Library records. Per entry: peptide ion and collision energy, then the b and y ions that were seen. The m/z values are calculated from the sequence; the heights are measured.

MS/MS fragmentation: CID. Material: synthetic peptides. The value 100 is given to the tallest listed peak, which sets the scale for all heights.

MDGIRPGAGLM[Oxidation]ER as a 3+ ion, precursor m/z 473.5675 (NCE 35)
BEGIN PEAKS
x=175.119 y=1 "y(1)"
x=226.102 y=1 "y(3)²⁺"
x=247.075 y=12 "b(2)"
x=282.644 y=1 "y(4)²⁺"
x=287.144 y=1 "b(5)²⁺"
x=304.096 y=3 "b(3)"
x=304.162 y=3 "y(2)"
x=311.155 y=2 "y(5)²⁺"
x=346.673 y=1 "y(6)²⁺"
x=364.181 y=1 "b(7)²⁺"
x=375.184 y=1 "y(7)²⁺"
x=399.700 y=3 "b(8)²⁺"
x=417.180 y=3 "b(4)"
x=423.711 y=5 "y(8)²⁺"
x=428.211 y=1 "b(9)²⁺"
x=451.197 y=8 "y(3)"
x=484.753 y=1 "b(10)²⁺"
x=501.761 y=15 "y(9)²⁺"
x=558.270 y=5 "b(11)²⁺"
x=558.303 y=5 "y(10)²⁺"
x=564.281 y=1 "y(4)"
x=573.281 y=2 "b(5)"
x=586.814 y=61 "y(11)²⁺"
x=621.302 y=2 "y(5)"
x=622.792 y=1 "b(12)²⁺"
x=644.327 y=100 "y(12)²⁺"
x=670.334 y=1 "b(6)"
x=692.340 y=1 "y(6)"
x=727.356 y=1 "b(7)"
x=749.361 y=1 "y(7)"
x=798.393 y=1 "b(8)"
x=846.414 y=1 "y(8)"
x=855.414 y=1 "b(9)"
x=968.498 y=1 "b(10)"
x=1002.515 y=1 "y(9)"
x=1115.534 y=1 "b(11)"
x=1115.599 y=1 "y(10)"
END PEAKS

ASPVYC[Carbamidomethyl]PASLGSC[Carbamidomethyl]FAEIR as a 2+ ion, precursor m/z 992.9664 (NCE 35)
BEGIN PEAKS
x=288.203 y=1 "y(2)"
x=355.198 y=2 "b(4)"
x=417.246 y=2 "y(3)"
x=488.283 y=1 "y(4)"
x=518.261 y=6 "b(5)"
x=526.763 y=1 "y(9)²⁺"
x=570.279 y=1 "y(10)²⁺"
x=605.798 y=1 "y(11)²⁺"
x=635.351 y=3 "y(5)"
x=654.324 y=3 "y(12)²⁺"
x=678.292 y=19 "b(6)"
x=734.340 y=8 "y(13)²⁺"
x=775.344 y=2 "b(7)"
x=795.382 y=5 "y(6)"
x=815.871 y=9 "y(14)²⁺"
x=846.381 y=5 "b(8)"
x=865.405 y=1 "y(15)²⁺"
x=882.414 y=6 "y(7)"
x=913.932 y=100 "y(16)²⁺"
x=933.413 y=4 "b(9)"
x=939.435 y=39 "y(8)"
x=957.448 y=3 "y(17)²⁺"
x=1046.498 y=11 "b(10)"
x=1052.519 y=11 "y(9)"
x=1103.519 y=3 "b(11)"
x=1139.551 y=13 "y(10)"
x=1190.551 y=2 "b(12)"
x=1210.589 y=3 "y(11)"
x=1307.641 y=79 "y(12)"
x=1350.582 y=2 "b(13)"
x=1467.672 y=30 "y(13)"
x=1497.650 y=2 "b(14)"
x=1568.687 y=2 "b(15)"
x=1630.735 y=13 "y(14)"
x=1697.730 y=3 "b(16)"
x=1729.804 y=1 "y(15)"
x=1810.814 y=4 "b(17)"
x=1826.856 y=1 "y(16)"
END PEAKS

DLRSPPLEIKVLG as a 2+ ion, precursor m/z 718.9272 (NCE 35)
BEGIN PEAKS
x=229.118 y=1 "b(2)"
x=288.192 y=1 "y(3)"
x=333.682 y=1 "b(6)²⁺"
x=385.219 y=4 "b(3)"
x=386.252 y=1 "y(7)²⁺"
x=390.224 y=1 "b(7)²⁺"
x=416.287 y=4 "y(4)"
x=454.745 y=7 "b(8)²⁺"
x=472.251 y=4 "b(4)"
x=483.305 y=1 "y(9)²⁺"
x=511.287 y=6 "b(9)²⁺"
x=529.371 y=5 "y(5)"
x=569.304 y=2 "b(5)"
x=575.335 y=11 "b(10)²⁺"
x=604.872 y=2 "y(11)²⁺"
x=624.869 y=100 "b(11)²⁺"
x=658.413 y=4 "y(6)"
x=661.414 y=21 "y(12)²⁺"
x=666.357 y=2 "b(6)"
x=681.411 y=71 "b(12)²⁺"
x=771.497 y=1 "y(7)"
x=779.441 y=9 "b(7)"
x=868.550 y=1 "y(8)"
x=908.484 y=31 "b(8)"
x=965.603 y=2 "y(9)"
x=1021.568 y=48 "b(9)"
x=1052.635 y=1 "y(10)"
x=1149.663 y=10 "b(10)"
x=1208.736 y=1 "y(11)"
x=1248.731 y=1 "b(11)"
x=1321.820 y=1 "y(12)"
END PEAKS